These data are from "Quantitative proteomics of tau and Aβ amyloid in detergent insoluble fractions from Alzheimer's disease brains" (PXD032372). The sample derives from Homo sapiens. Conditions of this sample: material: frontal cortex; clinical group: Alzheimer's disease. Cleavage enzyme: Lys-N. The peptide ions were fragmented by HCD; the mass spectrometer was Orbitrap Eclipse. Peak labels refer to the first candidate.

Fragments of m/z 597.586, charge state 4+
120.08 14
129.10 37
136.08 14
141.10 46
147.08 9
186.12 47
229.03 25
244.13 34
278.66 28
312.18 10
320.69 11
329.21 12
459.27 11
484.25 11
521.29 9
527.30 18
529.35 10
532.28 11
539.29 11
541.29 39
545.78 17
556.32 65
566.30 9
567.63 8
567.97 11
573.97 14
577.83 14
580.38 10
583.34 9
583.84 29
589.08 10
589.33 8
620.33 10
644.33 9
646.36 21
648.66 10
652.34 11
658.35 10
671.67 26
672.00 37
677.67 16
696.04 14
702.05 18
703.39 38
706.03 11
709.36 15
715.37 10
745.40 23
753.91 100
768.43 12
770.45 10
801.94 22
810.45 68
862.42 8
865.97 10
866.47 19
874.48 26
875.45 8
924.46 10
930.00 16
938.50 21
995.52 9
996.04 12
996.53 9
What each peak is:
- 278.66: y5²⁺
- 312.18: b5-NH3²⁺
- 320.69: b5²⁺
- 459.27: y4
- 484.25: int LNQQ
- 521.29: y9²⁺
- 539.29: y5-NH3
- 556.32: y5
- 577.83: y10²⁺
- 646.36: y11²⁺
- 703.39: y12²⁺
- 745.40: y13-NH3²⁺
- 753.91: y13²⁺
- 768.43: b6
- 770.45: y7
- 801.94: y14-NH3²⁺
- 810.45: y14²⁺
- 865.97: y15-NH3²⁺
- 866.47: y15-NH3²⁺ M+1
- 874.48: y15²⁺
- 930.00: y16-NH3²⁺
- 938.50: y16²⁺
- 995.52: y17²⁺
Best candidate: K(cam)VLNQQLTNHIRDTLPGLRN
Assignment confidence: 0.55
Other contenders: (cam)-KVLNQQLTNHIRDTLPGLRN, 0.20; other, 0.25
Localization is not certain.
Observed mass: 2386.315 Da